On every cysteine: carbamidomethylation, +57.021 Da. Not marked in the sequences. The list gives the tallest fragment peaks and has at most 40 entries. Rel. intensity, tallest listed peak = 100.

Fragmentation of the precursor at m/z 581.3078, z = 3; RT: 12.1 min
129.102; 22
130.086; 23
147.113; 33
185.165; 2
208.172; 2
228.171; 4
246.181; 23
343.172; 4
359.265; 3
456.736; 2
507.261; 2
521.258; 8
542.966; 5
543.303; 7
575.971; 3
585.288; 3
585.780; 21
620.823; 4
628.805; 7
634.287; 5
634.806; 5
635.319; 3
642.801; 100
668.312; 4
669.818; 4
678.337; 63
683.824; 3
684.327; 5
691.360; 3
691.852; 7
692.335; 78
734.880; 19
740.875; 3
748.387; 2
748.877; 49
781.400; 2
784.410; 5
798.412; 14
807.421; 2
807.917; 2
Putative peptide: DRRQEINEENVIVK
Probability: 90%
Other contenders: none close
Mods: none
Molecular formula: C72H124N24O26
Monoisotopic mass: 1740.9119 Da
Matched intensity: 72%
Backbone bonds with an ion: 9 of 13
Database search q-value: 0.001
Order taken from the database: R2-E5, I6-N7
Peak assignments: 147.11 is y1+, 246.18 is y2+, 359.27 is y3+, 542.97 is y13+++, 343.17 is b5++, 456.74 is b7++, 521.26 is b8++, 585.78 is b9++, 642.80 is b10++, 692.34 is b11++, 748.88 is b12++, 129.10 is y1-H2O+, 130.09 is y1-NH3+, 228.17 is y2-H2O+, 668.31 is b5-NH3+, 781.40 is b6-NH3+, 634.29 is b10-NH3++, 683.82 is b11-NH3++, 543.30 is y13+++ isotope, 684.33 is b11-NH3++ isotope

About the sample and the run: Digestion: trypsin. Mass spectrometer: Q Exactive HF. Fragmentation method: HCD.